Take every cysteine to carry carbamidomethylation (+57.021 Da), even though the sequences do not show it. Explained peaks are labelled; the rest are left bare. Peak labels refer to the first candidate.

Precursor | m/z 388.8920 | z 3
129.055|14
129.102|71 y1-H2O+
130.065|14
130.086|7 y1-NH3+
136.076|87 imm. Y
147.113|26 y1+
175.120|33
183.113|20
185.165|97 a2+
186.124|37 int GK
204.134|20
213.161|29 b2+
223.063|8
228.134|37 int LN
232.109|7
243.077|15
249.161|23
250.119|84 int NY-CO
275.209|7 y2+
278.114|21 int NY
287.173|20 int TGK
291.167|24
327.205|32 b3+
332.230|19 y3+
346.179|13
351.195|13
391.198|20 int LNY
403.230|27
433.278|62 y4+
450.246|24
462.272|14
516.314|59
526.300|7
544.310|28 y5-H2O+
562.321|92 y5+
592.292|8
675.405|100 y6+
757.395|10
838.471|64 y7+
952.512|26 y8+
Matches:
1) VLNYIETGKK, 0.99
Mods: none
Calculated mass: 1163.6550 Da
Explained intensity: 73%
Order not fixed by the main ion series: V1-L2

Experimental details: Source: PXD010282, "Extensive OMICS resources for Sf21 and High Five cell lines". The study covers Spodoptera frugiperda and Trichoplusia ni. Cell pellets lysed by sonication in RapiGest, reduced/alkylated, TCA precipitated, LysC/trypsin digested, HLB desalted, offline high-pH RP fractionation into 10 pooled fractions; nanoLC-MS/MS DDA HCD on Orbitrap Fusion Lumos. The sample: strain: High Five; material: cells; extract: tryptic peptides, high pH reversed-phase prefractionated; method: MaxQuant Andromeda peak list, HCD FTMS. Proteins were digested with trypsin. Where isotope peaks gave a fragment's charge, it was converted to its singly charged m/z.